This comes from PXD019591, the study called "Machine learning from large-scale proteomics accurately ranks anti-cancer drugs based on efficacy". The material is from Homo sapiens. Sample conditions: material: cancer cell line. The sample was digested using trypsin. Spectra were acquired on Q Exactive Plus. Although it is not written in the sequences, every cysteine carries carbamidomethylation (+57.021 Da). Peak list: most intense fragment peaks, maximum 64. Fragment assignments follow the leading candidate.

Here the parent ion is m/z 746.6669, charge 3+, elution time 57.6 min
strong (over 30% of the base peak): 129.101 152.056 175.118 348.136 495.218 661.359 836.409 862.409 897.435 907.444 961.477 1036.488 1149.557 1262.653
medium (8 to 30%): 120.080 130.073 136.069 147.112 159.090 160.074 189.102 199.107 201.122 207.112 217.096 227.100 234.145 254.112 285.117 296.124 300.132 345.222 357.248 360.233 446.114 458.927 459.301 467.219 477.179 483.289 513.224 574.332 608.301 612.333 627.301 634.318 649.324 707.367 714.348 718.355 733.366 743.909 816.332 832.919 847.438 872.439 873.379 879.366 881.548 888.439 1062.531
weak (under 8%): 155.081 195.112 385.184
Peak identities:
  120.080 imm F
  159.090 imm W
  175.118 y1+
  217.096 b2-H3PO4+
  348.136 b3-H3PO4+
  360.233 y3+
  446.114 b3+
  459.301 y4+
  477.179 b4-H3PO4+
  574.332 y5+
  661.359 y6+
  847.438 y7+
  961.477 y8+
  1062.531 y9+
  1149.557 y10+
  1262.653 y11+
Best candidate: S[Phospho]FMESGGTVLSTNWSDVGKR, confident
Formula: C92H145N26O35PS
Matched intensity: 37%
Bonds covered: 11 of 19
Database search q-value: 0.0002
Species: Homo sapiens
Stretches of unproven order: S1-M3, E4-V9, G18-K19